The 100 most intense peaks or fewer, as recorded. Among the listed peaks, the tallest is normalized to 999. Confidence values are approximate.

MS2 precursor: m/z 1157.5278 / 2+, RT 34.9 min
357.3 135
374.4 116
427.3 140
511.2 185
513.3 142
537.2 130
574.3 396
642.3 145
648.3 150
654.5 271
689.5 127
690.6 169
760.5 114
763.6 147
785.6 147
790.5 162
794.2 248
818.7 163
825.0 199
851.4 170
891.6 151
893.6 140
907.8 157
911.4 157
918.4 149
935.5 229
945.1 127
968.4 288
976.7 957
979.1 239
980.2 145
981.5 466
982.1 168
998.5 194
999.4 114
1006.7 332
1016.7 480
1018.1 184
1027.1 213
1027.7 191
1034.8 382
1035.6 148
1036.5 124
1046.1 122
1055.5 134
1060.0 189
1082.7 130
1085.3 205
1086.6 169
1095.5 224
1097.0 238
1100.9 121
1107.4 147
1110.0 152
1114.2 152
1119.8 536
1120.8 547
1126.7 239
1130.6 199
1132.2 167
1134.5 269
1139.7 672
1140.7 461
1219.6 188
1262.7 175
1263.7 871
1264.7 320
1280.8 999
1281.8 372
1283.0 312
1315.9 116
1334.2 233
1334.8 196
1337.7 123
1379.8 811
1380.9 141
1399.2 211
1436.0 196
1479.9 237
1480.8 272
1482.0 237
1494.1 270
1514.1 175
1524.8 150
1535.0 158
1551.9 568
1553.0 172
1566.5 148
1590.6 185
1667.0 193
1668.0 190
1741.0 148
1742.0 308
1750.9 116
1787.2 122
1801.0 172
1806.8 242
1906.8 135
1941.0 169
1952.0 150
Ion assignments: 374.4 y3 +QVK | 574.3 y5 +TV | 689.5 y6 +D | 818.7 y7 +E | 981.5 y8 +Y | 1095.5 y9 +N | 1280.8 y11 +QG | 1379.8 y12 +V | 690.6 y12(2+) | 1480.8 y13 +T | 1551.9 y14 +A | 1667.0 y15 +D | 1952.0 y18 +PST | 976.7 y18(2+) | 1027.1 y19(2+) +T | 648.3 b6 | 763.6 b7 +D | 935.5 b9 +AT | 1219.6 b12 +VQG | 1941.0 b18 | 357.3 y3-NH3 | 1262.7 y11-H2O | 1750.9 y16-NH3 | 1016.7 b10-H2O | 1281.8 y11+i | 1380.9 y12+i | 1482.0 y13+i | 1553.0 y14+i | 1668.0 y15+i
Putative peptide: C(pam)STPSTDATVQGNYEDTVQVK
Probability correct: 0.70
Runners-up: none

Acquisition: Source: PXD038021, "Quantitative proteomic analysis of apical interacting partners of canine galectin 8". The sample was sourced from Canis lupus familiaris. Sample conditions: treatment: GST-galectin 8 pull-down; extract: apical biotinylation and two-step affinity purification. Cleaved with trypsin. The measurements used LTQ Orbitrap Elite as the mass spectrometer and CID for fragmentation. Fragment tolerance: 0.5 m/z.